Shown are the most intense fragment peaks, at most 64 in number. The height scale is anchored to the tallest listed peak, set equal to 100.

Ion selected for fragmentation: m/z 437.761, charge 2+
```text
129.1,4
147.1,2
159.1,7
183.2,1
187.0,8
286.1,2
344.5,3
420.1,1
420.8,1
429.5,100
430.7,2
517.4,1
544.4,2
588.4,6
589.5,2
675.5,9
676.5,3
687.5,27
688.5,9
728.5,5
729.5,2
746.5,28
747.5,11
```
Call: KAMNIGLK - weak; else KAMNLGLK - weak
Leucine and isoleucine cannot be told apart here.
Observed mass: 873.507 Da
Marked peaks (best match): 129.1 [y1-H2O] | 183.2 [b2-NH3] | 675.5 [y6] | 676.5 [y6 13C] | 728.5 [b7] | 746.5 [y7] | 747.5 [y7 13C]

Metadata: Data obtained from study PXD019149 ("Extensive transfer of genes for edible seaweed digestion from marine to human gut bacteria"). Sampled organism(s): Bacteroides thetaiotaomicron. The sample: strain: 3731. The digestion used trypsin. Fragmentation: CID; instrument: LTQ Orbitrap Classic. The fragment scans are low resolution (about ±0.5 m/z).